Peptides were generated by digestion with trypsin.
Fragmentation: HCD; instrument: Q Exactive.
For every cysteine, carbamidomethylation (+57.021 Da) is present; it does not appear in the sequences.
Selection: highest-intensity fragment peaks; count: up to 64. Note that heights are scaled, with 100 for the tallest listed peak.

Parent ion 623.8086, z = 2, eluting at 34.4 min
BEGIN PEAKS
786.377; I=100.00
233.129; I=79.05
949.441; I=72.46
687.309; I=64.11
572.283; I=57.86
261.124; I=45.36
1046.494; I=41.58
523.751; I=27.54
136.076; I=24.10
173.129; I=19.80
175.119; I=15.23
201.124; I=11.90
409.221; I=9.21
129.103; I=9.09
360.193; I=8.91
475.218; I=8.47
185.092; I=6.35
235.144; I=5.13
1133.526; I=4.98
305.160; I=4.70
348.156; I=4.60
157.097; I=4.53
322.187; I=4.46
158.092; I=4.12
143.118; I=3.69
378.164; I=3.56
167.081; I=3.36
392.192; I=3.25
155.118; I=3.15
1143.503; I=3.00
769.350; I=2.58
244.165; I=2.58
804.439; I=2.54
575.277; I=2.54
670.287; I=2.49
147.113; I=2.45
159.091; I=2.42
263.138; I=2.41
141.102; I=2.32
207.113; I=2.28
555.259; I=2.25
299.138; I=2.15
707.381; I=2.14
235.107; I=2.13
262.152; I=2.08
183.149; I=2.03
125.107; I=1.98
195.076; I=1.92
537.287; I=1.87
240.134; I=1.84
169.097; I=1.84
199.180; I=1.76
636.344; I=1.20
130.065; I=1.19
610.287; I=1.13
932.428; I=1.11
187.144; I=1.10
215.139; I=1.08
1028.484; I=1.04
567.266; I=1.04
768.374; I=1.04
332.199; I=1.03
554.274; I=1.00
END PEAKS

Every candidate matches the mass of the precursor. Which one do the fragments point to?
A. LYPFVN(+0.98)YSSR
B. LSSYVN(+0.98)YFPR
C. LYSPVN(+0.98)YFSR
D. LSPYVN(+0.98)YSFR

Best fit: D

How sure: 99%
What each peak is:
- y1, 175.119
- y2, 322.187
- y3, 409.221
- y4, 572.283
- y5, 687.309
- y6, 786.377
- y7, 949.441
- y8, 1046.494
- y8++, 523.751
- y9, 1133.526
- y9++, 567.266
- b2, 201.124
- y1-NH3, 158.092
- y2-NH3, 305.160
- y3-NH3, 392.192
- y4-H2O, 554.274
- y4-NH3, 555.259
- y5-NH3, 670.287
- y6-H2O, 768.374
- y6-NH3, 769.350
- y8-H2O, 1028.484
- a2, 173.129
- internal SP-CO, 157.097
- internal SP-H2O, 167.081
- internal SP, 185.092
- internal SF-CO, 207.113
- internal PY-CO, 233.129
- internal SF, 235.107
- internal YV-CO, 235.144
- internal PY, 261.124
- internal YV, 263.138
- internal SPY, 348.156
- internal PYV, 360.193
- internal YVN(+0.98), 378.164
- internal PYVN(+0.98), 475.218
- imm(Y), 136.076